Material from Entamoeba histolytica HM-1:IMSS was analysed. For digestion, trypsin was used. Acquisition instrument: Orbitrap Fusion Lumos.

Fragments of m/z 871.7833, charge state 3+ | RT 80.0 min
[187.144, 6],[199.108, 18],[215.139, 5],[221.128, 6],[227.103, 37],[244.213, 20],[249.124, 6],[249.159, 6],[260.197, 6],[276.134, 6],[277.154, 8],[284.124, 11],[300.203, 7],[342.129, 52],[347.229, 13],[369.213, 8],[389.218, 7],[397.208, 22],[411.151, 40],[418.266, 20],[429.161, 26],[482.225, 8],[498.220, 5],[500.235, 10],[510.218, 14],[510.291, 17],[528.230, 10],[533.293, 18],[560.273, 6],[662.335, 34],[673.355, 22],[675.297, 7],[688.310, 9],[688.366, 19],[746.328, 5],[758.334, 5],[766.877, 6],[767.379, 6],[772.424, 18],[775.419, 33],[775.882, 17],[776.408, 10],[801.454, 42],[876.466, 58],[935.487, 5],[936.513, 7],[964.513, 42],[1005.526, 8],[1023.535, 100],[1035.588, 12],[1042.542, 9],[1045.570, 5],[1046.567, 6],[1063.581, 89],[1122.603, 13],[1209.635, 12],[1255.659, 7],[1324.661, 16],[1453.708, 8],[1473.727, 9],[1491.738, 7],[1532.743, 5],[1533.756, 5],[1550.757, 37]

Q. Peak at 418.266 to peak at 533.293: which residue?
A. For a gap of 115.027, the match is aspartate (D), with residue mass 115.027.

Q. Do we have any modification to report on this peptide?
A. No, none to report.

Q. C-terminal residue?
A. Lysine, written K.

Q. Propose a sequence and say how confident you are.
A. {"KYPEGIIYVPEDSVFTIEDASIK": 0.99}

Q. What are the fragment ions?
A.
TI-CO internal	187.144
PE-CO internal	199.108
TI internal	215.139
FT-CO internal	221.128
PE internal	227.103
FT internal	249.124
IY-CO internal	249.159
y2	260.197
IY internal	277.154
PEG internal	284.124
PED internal	342.129
y3	347.229
b3	389.218
PEGI internal	397.208
y4	418.266
PEDS internal	429.161
PEGII internal	510.291
PEDSV internal	528.230
y5	533.293
y6	662.335
PEGIIY internal	673.355
PEDSVF internal	675.297
b6	688.366
y14-H2O++	766.877
y14-H2O++ isotope	767.379
y7	775.419
y14++	775.882
b7	801.454
y8	876.466
a8	936.513
b8	964.513
y9-H2O	1005.526
y9	1023.535
a9	1035.588
b9-H2O	1045.570
b9-H2O isotope	1046.567
b9	1063.581
y10	1122.603
y11	1209.635
y12	1324.661
y13	1453.708
b13-H2O	1473.727
b13	1491.738
y14-H2O	1532.743
y14-H2O isotope	1533.756
y14	1550.757